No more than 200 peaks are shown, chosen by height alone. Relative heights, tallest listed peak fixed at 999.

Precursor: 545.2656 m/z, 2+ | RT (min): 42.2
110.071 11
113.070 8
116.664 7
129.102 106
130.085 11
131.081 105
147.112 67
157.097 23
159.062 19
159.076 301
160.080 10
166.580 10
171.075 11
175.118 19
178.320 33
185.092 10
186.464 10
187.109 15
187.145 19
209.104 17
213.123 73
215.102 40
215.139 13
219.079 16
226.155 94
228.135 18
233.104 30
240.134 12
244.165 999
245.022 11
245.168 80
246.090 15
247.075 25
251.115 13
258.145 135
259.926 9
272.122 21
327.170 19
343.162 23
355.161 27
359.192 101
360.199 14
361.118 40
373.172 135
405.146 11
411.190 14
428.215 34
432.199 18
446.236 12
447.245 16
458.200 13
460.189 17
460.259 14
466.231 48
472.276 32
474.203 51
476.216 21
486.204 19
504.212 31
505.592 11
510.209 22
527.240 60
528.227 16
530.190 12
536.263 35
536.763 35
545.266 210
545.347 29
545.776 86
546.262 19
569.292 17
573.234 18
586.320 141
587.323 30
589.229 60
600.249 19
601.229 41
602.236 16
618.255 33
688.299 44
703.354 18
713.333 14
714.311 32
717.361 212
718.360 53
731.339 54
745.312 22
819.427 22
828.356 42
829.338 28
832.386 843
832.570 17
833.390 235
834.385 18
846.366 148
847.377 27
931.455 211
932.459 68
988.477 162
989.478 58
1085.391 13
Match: TGVDMNIDPK
Assignment confidence: secure, 99%
PTMs: none; Calculated mass: 1088.5172 Da; Precursor error: -0.5 ppm; Matched intensity: 85%; Backbone bonds with an ion: 9 of 9; Order taken from the database: none
What each peak is:
ion	m/z
y1	147.112
y2	244.165
y3	359.192
y4	472.276
y5	586.320
y6	717.361
y7	832.386
y8	931.455
y8 2+	466.231
y9	988.477
b2	159.076
b3	258.145
b4	373.172
b5	504.212
b6	618.255
b7	731.339
b8	846.366
y1-H2O	129.102
y1-NH3	130.085
y2-H2O	226.155
y5-NH3	569.292
b3-H2O	240.134
b4-H2O	355.161
b5-H2O	486.204
b6-H2O	600.249
b6-NH3	601.229
b7-H2O	713.333
b7-NH3	714.311
b8-H2O	828.356
b8-NH3	829.338
a2	131.081
a5	476.216
parent-H2O 2+	536.263
parent 2+	545.266
int(GV)	157.097
int(VD-CO)	187.109
int(VD)	215.102
int(DM-CO)	219.079
int(NI)	228.135
int(MN)	246.090
int(DM)	247.075
int(GVD)	272.122
int(NID)	343.162
int(DMN)	361.118
int(VDMN)	460.189
int(DMNI)	474.203
b2 isotope	160.080
y2 isotope	245.168
y3 isotope	360.199
parent-H2O 2+ isotope	536.763
y5 isotope	587.323
b6-NH3 isotope	602.236
y6 isotope	718.360
y7 isotope	833.390
b8 isotope	847.377
y8 isotope	932.459
y9 isotope	989.478

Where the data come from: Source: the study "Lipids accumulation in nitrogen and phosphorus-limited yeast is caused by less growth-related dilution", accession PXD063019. Species listed for the study: Yarrowia lipolytica and Rhodotorula toruloides. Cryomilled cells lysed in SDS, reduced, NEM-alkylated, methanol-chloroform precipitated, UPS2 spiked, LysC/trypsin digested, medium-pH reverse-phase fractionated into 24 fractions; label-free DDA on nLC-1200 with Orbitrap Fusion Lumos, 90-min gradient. Proteolytic enzyme: trypsin. The technique used to fragment the peptides was HCD.